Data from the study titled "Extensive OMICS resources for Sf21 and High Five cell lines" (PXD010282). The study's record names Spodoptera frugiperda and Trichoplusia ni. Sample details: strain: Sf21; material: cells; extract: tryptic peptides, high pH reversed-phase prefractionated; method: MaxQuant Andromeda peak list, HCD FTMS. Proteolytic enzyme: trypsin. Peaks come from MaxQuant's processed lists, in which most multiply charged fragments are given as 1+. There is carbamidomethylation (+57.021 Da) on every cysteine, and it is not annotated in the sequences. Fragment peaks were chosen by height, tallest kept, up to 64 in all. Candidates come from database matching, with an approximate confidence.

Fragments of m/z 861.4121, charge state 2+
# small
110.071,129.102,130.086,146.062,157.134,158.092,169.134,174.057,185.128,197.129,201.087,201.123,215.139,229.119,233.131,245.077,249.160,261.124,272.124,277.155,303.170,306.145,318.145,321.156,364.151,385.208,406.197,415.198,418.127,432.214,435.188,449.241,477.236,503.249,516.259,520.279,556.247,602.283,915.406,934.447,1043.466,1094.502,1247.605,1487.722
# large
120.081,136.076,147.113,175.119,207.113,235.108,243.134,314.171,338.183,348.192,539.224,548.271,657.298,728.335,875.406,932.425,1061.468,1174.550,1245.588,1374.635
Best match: AYLEALEGFATW[+31.9898]YR
Chance of being right: 0.90
Modified residues: dioxidation on W12
Chemical formula: C81H112N18O24
Calculated monoisotopic mass: 1720.8097 Da
Precursor error: -0.0 ppm
Intensity explained: 81%
Cleavages seen: 12 of 13
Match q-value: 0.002
Measured neutral mass: 1720.810 Da
Fragment annotation: 175.119 -> y1 +R, 338.183 -> y2 +Y, 556.247 -> y3 +W[+31.9898], 657.298 -> y4 +T, 728.335 -> y5 +A, 875.406 -> y6 +F, 932.425 -> y7 +G, 1061.468 -> y8 +E, 1174.550 -> y9 +L, 1245.588 -> y10 +A, 1374.635 -> y11 +E, 1487.722 -> y12 +L, 235.108 -> b2 +AY, 348.192 -> b3 +L, 477.236 -> b4 +E, 548.271 -> b5 +A, 158.092 -> y1-17, 321.156 -> y2-17, 539.224 -> y3-17, 915.406 -> y7-17, 1043.466 -> y8-18, 207.113 -> a2, 449.241 -> a4, 520.279 -> a5, 157.134 -> int. AL-28, 185.128 -> int. AL, 201.087 -> int. EA, 215.139 -> int. LE-28, 243.134 -> int. LE, 249.160 -> int. YL-28, 277.155 -> int. YL, 314.171 -> int. LEA, 406.197 -> int. YLE, 120.081 -> Imm-F, 136.076 -> Imm-Y